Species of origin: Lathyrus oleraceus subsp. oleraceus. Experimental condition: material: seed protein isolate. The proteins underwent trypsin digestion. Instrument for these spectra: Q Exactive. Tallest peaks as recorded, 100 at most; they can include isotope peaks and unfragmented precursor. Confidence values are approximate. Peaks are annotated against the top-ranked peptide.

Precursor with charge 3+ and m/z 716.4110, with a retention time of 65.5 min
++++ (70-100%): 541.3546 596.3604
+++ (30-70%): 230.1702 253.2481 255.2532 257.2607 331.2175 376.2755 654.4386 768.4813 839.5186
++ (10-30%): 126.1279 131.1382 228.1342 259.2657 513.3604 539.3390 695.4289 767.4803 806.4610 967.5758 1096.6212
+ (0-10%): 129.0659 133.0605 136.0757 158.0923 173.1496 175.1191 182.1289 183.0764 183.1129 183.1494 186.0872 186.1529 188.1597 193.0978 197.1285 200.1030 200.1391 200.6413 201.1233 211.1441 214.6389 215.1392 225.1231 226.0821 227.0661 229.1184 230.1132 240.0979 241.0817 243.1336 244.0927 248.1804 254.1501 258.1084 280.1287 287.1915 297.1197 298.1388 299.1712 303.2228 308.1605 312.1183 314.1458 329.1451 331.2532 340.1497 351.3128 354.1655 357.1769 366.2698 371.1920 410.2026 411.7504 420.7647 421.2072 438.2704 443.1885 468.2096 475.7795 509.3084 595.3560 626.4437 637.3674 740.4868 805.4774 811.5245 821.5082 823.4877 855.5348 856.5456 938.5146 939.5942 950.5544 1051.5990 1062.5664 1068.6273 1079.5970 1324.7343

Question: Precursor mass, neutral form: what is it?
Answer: Take the m/z, subtract 1.00728, multiply what remains by 3, and you get 2146.211 Da.

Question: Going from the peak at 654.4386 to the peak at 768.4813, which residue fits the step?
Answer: The separation is 114.0427, consistent with asparagine (N) at residue mass 114.0429.

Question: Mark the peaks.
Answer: 376.2755: y1+; 539.3390: y2+; 596.3604: y3+; 695.4289: y4+; 823.4877: y5+; 938.5146: y6+; 1051.5990: y7+; 331.2175: b1+; 541.3546: b3+; 654.4386: b4+; 768.4813: b5+; 839.5186: b6+; 967.5758: b7+; 1096.6212: b8+; 1324.7343: b10+; 806.4610: y5-NH3+; 821.5082: b6-H2O+; 950.5544: b7-NH3+; 1079.5970: b8-NH3+; 303.2228: a1+; 513.3604: a3+; 626.4437: a4+; 740.4868: a5+; 811.5245: a6+; 1068.6273: a8+; 158.0923: internal-NA-CO; 183.1494: internal-PI-CO; 186.0872: internal-NA; 200.1030: internal-AQ; 200.1391: internal-LN-CO; 201.1233: internal-LD-CO; 211.1441: internal-PI; 215.1392: internal-EL-CO; 225.1231: internal-EL-H2O; 228.1342: internal-LN; 229.1184: internal-LD; 230.1132: internal-QE-CO; 240.0979: internal-QE-H2O; 243.1336: internal-EL; 244.0927: internal-DQ; 258.1084: internal-QE; 299.1712: internal-LNA; 314.1458: internal-NAQ; 329.1451: internal-AQE; 357.1769: internal-LDQ; 371.1920: internal-QEL; 438.2704: internal-PILN; 443.1885: internal-NAQE; 509.3084: internal-PILNA; 637.3674: internal-PILNAQ; 136.0757: immonium Y; 230.1702: cleaved tag; 126.1279: tag reporter; 131.1382: tag reporter

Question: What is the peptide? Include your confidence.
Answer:
  [+229.1629]-TPILNAQELDQVGYK[+229.1629] - 0.99